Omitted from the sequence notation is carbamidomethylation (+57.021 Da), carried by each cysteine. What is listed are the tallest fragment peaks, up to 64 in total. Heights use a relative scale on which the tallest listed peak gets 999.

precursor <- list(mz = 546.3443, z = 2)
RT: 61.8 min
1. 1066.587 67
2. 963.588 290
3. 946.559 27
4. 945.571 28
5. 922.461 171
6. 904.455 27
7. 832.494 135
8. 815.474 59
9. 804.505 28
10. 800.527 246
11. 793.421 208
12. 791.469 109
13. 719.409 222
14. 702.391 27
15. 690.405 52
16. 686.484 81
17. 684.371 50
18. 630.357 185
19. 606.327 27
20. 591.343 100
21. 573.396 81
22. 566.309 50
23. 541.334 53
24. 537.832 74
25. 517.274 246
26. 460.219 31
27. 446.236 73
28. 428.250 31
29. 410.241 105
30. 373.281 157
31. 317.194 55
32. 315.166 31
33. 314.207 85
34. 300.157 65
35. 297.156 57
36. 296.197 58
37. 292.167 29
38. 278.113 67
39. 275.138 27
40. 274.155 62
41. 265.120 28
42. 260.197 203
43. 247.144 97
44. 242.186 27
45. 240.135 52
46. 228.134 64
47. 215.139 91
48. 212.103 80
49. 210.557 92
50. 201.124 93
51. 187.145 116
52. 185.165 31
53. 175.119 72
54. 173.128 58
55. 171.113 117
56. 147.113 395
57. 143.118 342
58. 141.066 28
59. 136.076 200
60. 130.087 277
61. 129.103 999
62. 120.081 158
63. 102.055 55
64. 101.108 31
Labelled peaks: 129.103 y1-H2O+; 147.113 y1+; 963.588 y8+; 130.087 y1-NH3+; 800.527 y7+; 719.409 b6+; 260.197 y2+; 136.076 imm Y; 373.281 y3+; 832.494 b7+; 314.207 LSI internal; 686.484 y6+; 573.396 y5+; 537.832 precursor-NH3++; 274.155 b2-H2O+; 815.474 b7-NH3+; 296.197 LSI-H2O internal; 297.156 NLS-H2O internal; 101.108 a1+; 428.250 NLSI internal; 315.166 NLS internal; 292.167 b2+; 945.571 b8+; 804.505 a7+; 606.327 b5+; 242.186 y2-H2O+; 275.138 b2-NH3+; 946.559 y8-NH3+
Interpretation: KYNLSILLK
Certainty: secure
Also possible: none
Elemental formula: C52H90N12O13
Mass error: -0.9 ppm
Cleavages seen: 8 of 8
Precursor neutral mass: 1090.674 Da
Apparently also in the isolation window: GIEYLAEAAR (2+, m/z 546.79): 171.113 b2+; 175.119 y1+; 300.157 b3+; 317.194 y3+; 446.236 y4+; 517.274 y5+; 630.357 y6+; 793.421 y7+; 922.461 y8+

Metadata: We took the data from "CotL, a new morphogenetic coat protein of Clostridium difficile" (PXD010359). Organism: Clostridioides difficile 630. Conditions of this sample: strain: 630; material: spores; extract: total spore proteins, urea 8 M. The protease here was trypsin. Fragment spectra were generated by HCD and measured on Q Exactive HF.